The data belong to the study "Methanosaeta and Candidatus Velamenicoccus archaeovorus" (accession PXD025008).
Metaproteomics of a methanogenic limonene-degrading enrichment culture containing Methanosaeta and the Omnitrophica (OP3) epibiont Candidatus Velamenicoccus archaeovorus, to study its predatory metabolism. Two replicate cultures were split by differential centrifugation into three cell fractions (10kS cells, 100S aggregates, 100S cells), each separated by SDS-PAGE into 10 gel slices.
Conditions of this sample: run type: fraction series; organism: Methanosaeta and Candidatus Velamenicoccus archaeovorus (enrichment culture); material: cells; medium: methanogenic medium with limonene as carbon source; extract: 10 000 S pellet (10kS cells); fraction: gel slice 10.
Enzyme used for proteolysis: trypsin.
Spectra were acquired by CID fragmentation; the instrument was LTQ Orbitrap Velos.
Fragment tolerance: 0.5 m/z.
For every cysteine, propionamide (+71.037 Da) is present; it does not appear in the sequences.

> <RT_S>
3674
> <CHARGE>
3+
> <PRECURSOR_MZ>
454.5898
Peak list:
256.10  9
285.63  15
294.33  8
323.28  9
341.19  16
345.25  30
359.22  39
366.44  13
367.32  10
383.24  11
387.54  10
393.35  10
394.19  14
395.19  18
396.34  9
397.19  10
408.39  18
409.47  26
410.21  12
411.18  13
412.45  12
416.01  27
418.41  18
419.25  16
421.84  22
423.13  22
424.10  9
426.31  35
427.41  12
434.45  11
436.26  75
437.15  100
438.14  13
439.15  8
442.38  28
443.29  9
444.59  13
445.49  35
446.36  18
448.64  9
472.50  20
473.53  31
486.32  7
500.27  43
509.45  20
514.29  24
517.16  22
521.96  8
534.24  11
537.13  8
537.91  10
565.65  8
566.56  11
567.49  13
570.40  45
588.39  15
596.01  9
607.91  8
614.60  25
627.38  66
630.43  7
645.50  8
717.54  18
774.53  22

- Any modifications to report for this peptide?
  No modifications to list.

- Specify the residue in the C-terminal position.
  Arginine, symbol R.

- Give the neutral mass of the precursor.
  First m/z − 1.00728, then × 3: 1360.748 Da.

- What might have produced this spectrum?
  RLEDLFATAGLR
Certainty: near certain, 99%

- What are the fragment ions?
  345.25 = y3; 588.39 = y6; 514.29 = b4; 627.38 = b5; 774.53 = b6; 509.45 = b9++; 486.32 = a4; 500.27 = b9-H2O++ or y5-NH3; 537.91 = b10++ or y10-H2O++

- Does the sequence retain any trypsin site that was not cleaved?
  1, after R1.

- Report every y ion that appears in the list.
  y3 and y6.

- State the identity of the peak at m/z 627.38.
  The peak at m/z 627.38 comes from b5, that is, the first 5 residues (RLEDL), charge 1+.

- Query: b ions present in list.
  b4, b5, b6 and b9.